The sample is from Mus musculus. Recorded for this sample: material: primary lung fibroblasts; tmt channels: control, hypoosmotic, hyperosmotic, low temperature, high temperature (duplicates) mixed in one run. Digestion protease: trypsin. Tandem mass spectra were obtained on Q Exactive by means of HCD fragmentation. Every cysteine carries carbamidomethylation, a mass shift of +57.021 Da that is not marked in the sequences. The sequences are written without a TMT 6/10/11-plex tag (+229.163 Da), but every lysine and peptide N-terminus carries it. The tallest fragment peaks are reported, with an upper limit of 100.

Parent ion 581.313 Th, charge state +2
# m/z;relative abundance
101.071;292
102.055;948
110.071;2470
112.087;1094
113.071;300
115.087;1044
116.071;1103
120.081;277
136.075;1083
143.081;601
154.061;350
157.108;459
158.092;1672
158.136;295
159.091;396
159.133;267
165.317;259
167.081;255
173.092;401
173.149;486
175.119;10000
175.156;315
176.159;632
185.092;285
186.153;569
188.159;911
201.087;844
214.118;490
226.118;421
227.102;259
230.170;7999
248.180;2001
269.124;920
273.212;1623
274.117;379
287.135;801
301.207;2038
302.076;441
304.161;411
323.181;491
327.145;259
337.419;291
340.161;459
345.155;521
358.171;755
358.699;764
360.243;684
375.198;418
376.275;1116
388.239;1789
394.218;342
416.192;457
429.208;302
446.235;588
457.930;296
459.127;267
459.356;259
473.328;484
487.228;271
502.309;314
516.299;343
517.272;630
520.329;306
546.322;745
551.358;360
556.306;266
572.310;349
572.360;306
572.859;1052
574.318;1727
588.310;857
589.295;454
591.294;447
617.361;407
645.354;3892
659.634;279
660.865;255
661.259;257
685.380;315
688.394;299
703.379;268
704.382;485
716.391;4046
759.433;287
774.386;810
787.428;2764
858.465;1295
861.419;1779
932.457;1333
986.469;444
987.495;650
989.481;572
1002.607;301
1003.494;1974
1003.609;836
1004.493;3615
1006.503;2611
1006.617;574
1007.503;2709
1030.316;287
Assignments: y1 +R at 175.12 | y2 +E at 304.16 | y3 +A at 375.20 | y4 +A at 446.24 | y5 +A at 517.27 | y6 +A at 588.31 | y7 +W at 774.39 | y8 +S at 861.42 | b1 +A at 301.21 | b2 +S at 388.24 | b3 +W at 574.32 | b4 +A at 645.35 | b5 +A at 716.39 | b6 +A at 787.43 | b7 +A at 858.47 | y1-H2O at 157.11 | y1-NH3 at 158.09 | y2-NH3 at 287.14 | y3-NH3 at 358.17 | y4-NH3 at 429.21 | b3-H2O at 556.31 | a1 at 273.21 | a2 at 360.24 | a3 at 546.32 | a4 at 617.36 | a5 at 688.39 | a6 at 759.43 | prec-H2O++ at 572.31 | AA-CO internal at 115.09 | AA internal at 143.08 | AE-CO internal at 173.09 | AE internal at 201.09 | AAA internal at 214.12 | SW internal at 274.12 | SWA-H2O internal at 327.15 | SWA internal at 345.16 | SWAA internal at 416.19 | immonium E at 102.06 | immonium R-NH3 at 112.09 | immonium W at 159.09 | intact tag at 230.17
Shortlist: {"ASWAAAAER": "99%"}
Modified residues: only the fixed ones | Molecular formula: C48[13C]4H81N14[15N]O15 | Monoisotopic mass: 1160.6141 Da | Taxon: Mus musculus